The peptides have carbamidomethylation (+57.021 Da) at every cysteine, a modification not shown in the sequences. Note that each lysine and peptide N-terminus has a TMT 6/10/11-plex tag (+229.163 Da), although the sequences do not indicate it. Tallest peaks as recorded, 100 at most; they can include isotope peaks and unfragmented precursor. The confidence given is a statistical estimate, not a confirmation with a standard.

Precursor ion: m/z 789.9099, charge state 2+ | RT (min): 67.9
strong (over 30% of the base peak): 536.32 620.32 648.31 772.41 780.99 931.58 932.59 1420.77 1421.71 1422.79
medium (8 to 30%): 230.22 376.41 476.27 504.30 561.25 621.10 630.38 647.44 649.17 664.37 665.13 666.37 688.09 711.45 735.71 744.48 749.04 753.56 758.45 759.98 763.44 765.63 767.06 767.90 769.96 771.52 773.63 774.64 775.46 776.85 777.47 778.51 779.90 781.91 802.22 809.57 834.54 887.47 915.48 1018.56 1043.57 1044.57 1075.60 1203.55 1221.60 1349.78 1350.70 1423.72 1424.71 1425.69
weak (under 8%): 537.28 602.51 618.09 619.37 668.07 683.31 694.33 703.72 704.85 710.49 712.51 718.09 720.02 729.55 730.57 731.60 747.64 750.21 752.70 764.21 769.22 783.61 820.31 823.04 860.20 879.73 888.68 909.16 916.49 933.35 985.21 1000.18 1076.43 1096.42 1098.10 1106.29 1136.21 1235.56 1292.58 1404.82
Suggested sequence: GGCGSPGLQCK - almost certain, 99%
Mods: only the fixed ones; Elemental formula: C59[13C]8H113N17[15N]2O20S2; Monoisotopic mass: 1577.8060 Da; Error: -0.5 ppm; Share of listed intensity explained: 44%; Backbone bonds with an ion: 10 of 10; From protein: Inactive tyrosine-protein kinase PRAG1 (PRAG1, Q86YV5); Position in protein: 903-913; Precursor neutral mass: 1577.805 Da; Order taken from the database: none
Assignments: 931.58 (y(6)) | 648.31 (b(5)) | 620.32 (a(5)) | 780.99 (p-18^2+) | 932.59 (y(6) 13C) | 536.32 (y(2)) | 664.37 (y(3)) | 915.48 (b(8)) | 777.47 (y(4)) | 1043.57 (b(9)) | 504.30 (b(3)) | 649.17 (b(5) 13C) | 1203.55 (b(10)) | 1044.57 (b(9) 13C) | 887.47 (a(8)) | 376.41 (y(1)) | 1075.60 (y(8)) | 561.25 (b(4)) | 476.27 (a(3)) | 630.38 (b(5)-18) | 1018.56 (y(7)) | 834.54 (y(5)) | 778.51 (y(4) 13C) | 1076.43 (y(8) 13C) | 1292.58 (y(10)) | 537.28 (y(2) 13C) | 916.49 (b(8) 13C) | 1235.56 (y(9))

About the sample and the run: Taxon: Homo sapiens. Enzyme: trypsin. Recorded with CID fragmentation (instrument: Orbitrap Fusion). Fragment masses are of low resolution, good to about 0.5 m/z.